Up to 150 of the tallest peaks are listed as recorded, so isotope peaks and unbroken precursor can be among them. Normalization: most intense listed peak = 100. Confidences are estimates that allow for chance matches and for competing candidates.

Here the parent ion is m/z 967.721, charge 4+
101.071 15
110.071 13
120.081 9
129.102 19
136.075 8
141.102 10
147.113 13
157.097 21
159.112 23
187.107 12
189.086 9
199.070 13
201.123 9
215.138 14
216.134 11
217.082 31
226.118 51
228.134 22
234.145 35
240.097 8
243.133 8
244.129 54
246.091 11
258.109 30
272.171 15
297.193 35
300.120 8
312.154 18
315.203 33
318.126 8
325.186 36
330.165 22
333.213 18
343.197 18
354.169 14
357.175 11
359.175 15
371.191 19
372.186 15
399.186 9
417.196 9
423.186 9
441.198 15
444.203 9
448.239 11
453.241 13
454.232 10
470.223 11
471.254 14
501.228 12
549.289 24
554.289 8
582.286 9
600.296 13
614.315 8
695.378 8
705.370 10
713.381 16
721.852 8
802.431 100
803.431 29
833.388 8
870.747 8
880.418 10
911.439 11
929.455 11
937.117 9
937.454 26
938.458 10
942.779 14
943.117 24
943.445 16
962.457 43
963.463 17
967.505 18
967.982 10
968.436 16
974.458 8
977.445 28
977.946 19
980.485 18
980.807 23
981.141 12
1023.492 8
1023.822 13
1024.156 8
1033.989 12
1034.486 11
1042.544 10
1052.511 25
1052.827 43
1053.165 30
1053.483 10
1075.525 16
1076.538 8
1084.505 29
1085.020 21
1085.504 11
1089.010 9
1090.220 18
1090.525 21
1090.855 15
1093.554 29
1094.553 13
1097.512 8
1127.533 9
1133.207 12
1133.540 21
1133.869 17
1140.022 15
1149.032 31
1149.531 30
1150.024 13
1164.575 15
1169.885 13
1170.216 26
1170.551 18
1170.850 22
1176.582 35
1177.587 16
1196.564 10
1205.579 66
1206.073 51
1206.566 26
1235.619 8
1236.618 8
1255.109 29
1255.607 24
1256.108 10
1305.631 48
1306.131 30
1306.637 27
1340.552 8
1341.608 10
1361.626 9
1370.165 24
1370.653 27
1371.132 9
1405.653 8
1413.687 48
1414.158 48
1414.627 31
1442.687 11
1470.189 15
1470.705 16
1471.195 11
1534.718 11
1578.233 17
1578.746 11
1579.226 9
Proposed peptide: VGSVQELSELSETVLETLH[+57.0215]DAMHETLC[+57.0215]PGVTDVSK [tentative]; VGSVQELSELSETVLETLHD[+57.0215]AMHETLC[+57.0215]PGVTDVSK [speculative]; VGSVQELSELSETVLETLHDAM[+57.0215]HETLC[+57.0215]PGVTDVSK [speculative]
Too few site-determining ions to place the modification firmly.
Protein match: Collagen alpha-3(VI) chain (Col6a3, E9PWQ3)
Protein's organism: Mus musculus
Observed mass: 3866.855 Da
Peaks accounted for (top candidate): y1 (147.113), y2 (234.145), y3 (333.213), y4 (448.239), y5 (549.289), y7 (705.370), y8 (802.431), y9 (962.457), y10 (1075.525), y11 (1176.582), y12 (1305.631), y13 (1442.687), y13 2+ (721.852), y16 2+ (880.418), y17 2+ (977.445), y18 2+ (1033.989), y19 2+ (1084.505), y20 2+ (1149.032), y21 2+ (1205.579), y22 2+ (1255.109), y23 3+ (870.747), y24 2+ (1370.165), y25 2+ (1413.687), y25 3+ (942.779), y26 2+ (1470.189), y26 3+ (980.485), y27 2+ (1534.718), y27 3+ (1023.492), y28 2+ (1578.233), y28 3+ (1052.511), y30 3+ (1133.207), b2 (157.097), b3 (244.129), b4 (343.197), b5 (471.254), b6 (600.296), b7 (713.381), b9 (929.455), b10 (1042.544), y3-H2O (315.203), y20-H2O 2+ (1140.022), y21-H2O 2+ (1196.564), y24-NH3 2+ (1361.626), b3-H2O (226.118), b4-H2O (325.186), b5-H2O (453.241), b5-NH3 (454.232), b6-H2O (582.286), b7-H2O (695.378), b9-H2O (911.439), a2 (129.102), a3 (216.134), internal SV-CO (159.112), internal SV (187.107), internal SE-CO (189.086), internal SE-H2O (199.070), internal LS (201.123), internal TL (215.138), internal SE (217.082), internal VQ (228.134), internal QE-H2O (240.097), internal EL (243.133), internal QE (258.109), internal SET-H2O (300.120), internal ELS-H2O (312.154), internal SET (318.126), internal ELS (330.165), internal VQE (357.175), internal QEL (371.191), internal GSVQ (372.186), internal SELS (417.196), internal PGVTD (470.223), imm. Q (101.071), imm. H (110.071), y8 isotope (803.431), y25 3+ isotope (943.117), y25 3+ 2nd isotope (943.445), y9 isotope (963.463), y17 2+ isotope (977.946), y27 3+ isotope (1023.822), y27 3+ 2nd isotope (1024.156), y18 2+ isotope (1034.486), y30 3+ isotope (1133.540), y30 3+ 2nd isotope (1133.869), y20 2+ isotope (1149.531), y20 2+ 2nd isotope (1150.024), y11 isotope (1177.587), y21 2+ isotope (1206.073), y21 2+ 2nd isotope (1206.566), y22 2+ isotope (1255.607), y22 2+ 2nd isotope (1256.108), y12 isotope (1306.637), y28 2+ isotope (1578.746)

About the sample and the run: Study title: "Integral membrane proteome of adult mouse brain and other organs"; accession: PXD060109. The sample was sourced from Mus musculus. Experimental condition: genotype: wild type; material: bladder; extract: integral membrane fraction (carbonate-extracted); time: adult. The digest was prepared with trypsin.